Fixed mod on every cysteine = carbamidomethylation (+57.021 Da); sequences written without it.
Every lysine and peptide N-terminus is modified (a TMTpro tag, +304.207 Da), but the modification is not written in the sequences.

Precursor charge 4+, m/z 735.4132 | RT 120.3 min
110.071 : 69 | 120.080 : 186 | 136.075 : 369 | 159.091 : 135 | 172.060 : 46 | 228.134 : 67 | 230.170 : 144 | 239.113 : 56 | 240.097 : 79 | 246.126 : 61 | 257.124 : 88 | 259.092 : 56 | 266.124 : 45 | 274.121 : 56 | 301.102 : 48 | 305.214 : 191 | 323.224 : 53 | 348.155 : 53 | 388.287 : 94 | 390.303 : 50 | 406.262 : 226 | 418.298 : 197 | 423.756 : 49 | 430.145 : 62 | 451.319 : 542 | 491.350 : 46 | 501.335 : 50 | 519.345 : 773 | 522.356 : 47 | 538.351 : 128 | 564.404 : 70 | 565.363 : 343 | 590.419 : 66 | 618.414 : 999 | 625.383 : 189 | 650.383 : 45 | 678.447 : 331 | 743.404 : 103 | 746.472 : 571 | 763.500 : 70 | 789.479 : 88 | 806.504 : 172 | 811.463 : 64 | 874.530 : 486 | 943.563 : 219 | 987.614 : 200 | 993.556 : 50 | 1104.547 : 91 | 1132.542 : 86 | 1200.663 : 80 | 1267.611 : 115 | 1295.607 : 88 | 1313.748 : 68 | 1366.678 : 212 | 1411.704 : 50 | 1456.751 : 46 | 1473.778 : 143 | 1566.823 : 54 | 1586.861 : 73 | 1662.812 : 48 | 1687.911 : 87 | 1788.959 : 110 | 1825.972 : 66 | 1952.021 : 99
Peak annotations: 110.071 (imm H); 136.075 (imm Y); 228.134 (internal VQ); 246.126 (internal LC-CO); 257.124 (internal QQ); 266.124 (internal QH); 274.121 (internal LC); 305.214 (tag ion); 406.262 (b1); 451.319 (y1); 491.350 (a2); 501.335 (b2-H2O); 519.345 (b2); 565.363 (y2); 590.419 (a3); 618.414 (b3); 678.447 (y3); 746.472 (b4); 789.479 (y4-NH3); 806.504 (y4); 874.530 (b5); 943.563 (y5); 987.614 (b6); 1200.663 (y7); 1313.748 (y8); 1456.751 (y9-NH3); 1473.778 (y9); 1586.861 (y10); 1687.911 (y11); 1788.959 (y12); 1952.021 (y13)
Rank 1: TLVQQLYTTLCIEQHQLNK (prob. 0.99)
Mods: only the fixed ones; Formula: C118[13C]14H218N30[15N]4O38S; Error: -0.2 ppm; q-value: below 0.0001; Species: Mus musculus; Neutral mass: 2937.624 Da

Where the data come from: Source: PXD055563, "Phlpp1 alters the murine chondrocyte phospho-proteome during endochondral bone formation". Sample: Mus musculus. Sample conditions: material: chondrocytes; extract: total protein (unenriched); fraction: 09. The peptides come from proteins digested with trypsin. Measured on Orbitrap Fusion Lumos.